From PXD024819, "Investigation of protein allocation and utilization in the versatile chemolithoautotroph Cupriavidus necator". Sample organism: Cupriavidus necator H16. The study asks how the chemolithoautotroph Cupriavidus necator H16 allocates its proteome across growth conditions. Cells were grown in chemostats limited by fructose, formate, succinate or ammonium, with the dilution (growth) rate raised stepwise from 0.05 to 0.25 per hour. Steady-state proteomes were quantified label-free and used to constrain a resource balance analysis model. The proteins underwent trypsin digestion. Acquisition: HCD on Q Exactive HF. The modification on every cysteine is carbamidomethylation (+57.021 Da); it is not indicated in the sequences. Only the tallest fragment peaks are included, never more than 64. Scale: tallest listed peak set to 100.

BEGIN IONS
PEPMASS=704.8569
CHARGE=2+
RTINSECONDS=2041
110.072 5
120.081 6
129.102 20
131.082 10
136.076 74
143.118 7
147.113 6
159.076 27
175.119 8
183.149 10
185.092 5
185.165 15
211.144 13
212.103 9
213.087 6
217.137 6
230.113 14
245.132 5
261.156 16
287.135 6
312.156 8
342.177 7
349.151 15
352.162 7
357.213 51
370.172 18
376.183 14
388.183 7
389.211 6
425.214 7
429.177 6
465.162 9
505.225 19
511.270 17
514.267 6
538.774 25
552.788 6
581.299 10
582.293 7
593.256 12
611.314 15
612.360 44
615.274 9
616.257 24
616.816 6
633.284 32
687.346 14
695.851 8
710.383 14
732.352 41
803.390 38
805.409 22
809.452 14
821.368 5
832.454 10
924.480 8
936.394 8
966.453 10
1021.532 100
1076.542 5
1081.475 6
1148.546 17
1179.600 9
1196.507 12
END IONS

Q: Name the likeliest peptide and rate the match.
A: SAAGTPDVVSVSYR, probability 99%

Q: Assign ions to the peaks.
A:
* 131.082 = a(2)
* 136.076 = Y immonium
* 159.076 = b(2)
* 175.119 = y(1)
* 212.103 = b(3)-H2O
* 230.113 = b(3)
* 287.135 = b(4)
* 312.156 = int(PDV)
* 370.172 = b(5)-H2O
* 388.183 = b(5)
* 425.214 = y(3)
* 511.270 = y(9)++
* 552.788 = y(10)-H2O++
* 581.299 = y(11)-H2O++
* 611.314 = y(5)
* 616.816 = y(12)-H2O++
* 695.851 = prec-H2O++
* 710.383 = y(6)
* 809.452 = y(7)
* 924.480 = y(8)
* 1021.532 = y(9)
* 1179.600 = y(11)
Probable second peptide in the scan: VLKDEGYIDDYAVQEDGGK, 3+, precursor 705.34. Ions: y(1) 147.113, y(3) 261.156, y(4) 376.183, y(5) 505.225, y(6) 633.284, y(7) 732.352, y(8) 803.390, b(7) 805.409, y(9) 966.453, y(10) 1081.475, b(10) 1148.546, y(11) 1196.507